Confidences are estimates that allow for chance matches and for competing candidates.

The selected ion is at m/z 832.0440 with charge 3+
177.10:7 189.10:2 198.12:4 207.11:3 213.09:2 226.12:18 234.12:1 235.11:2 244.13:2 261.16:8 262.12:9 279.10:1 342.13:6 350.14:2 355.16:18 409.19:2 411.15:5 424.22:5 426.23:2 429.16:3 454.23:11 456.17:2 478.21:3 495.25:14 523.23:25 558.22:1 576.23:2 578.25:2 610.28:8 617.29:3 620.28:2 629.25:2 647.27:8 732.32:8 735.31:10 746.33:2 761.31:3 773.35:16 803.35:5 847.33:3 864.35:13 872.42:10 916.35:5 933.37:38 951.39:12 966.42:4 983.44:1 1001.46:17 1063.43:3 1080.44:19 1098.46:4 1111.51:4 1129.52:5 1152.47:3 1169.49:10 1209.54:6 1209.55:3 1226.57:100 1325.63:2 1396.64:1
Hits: {"(+57.02)-FGFNPDESFAVPQEVYDAYNK": "likely, 75%"}
Neutral mass: 2493.110 Da
Interpreted peaks: 177.10 a1; 198.12 int(PQ-CO); 207.11 int(SF-CO); 213.09 int(PD); 226.12 int(PQ); 234.12 a2; 235.11 int(SF); 244.13 y2-NH3; 261.16 y2; 262.12 b2; 279.10 int(YD); 342.13 int(PDE); 350.14 int(YDA); 355.16 int(PQE); 409.19 b3; 424.22 y3; 429.16 int(PDES); 454.23 int(VPQE); 456.17 int(NPDE); 495.25 y4; 523.23 b4; 576.23 int(PDESF); 610.28 y5; 617.29 int(PQEVY); 620.28 b5; 647.27 int(PDESFA); 732.32 int(PQEVYD); 735.31 b6; 773.35 y6; 847.33 b7-NH3; 864.35 b7; 872.42 y7; 933.37 b8-H2O; 951.39 b8; 983.44 y8-H2O; 1001.46 y8; 1080.44 b9-H2O; 1098.46 b9; 1111.51 y9-H2O; 1129.52 y9; 1152.47 b10-NH3; 1169.49 b10; 1209.54 y10-NH3; 1226.57 y10; 1325.63 y11

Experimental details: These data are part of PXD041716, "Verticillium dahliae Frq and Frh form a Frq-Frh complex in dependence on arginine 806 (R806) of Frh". Sample origin: Verticillium dahliae JR2. enzyme=trypsin. Source instrument: Q Exactive HF. These are deconvoluted peaks, so an ion of higher charge, the precursor included, can appear at its 1+ m/z.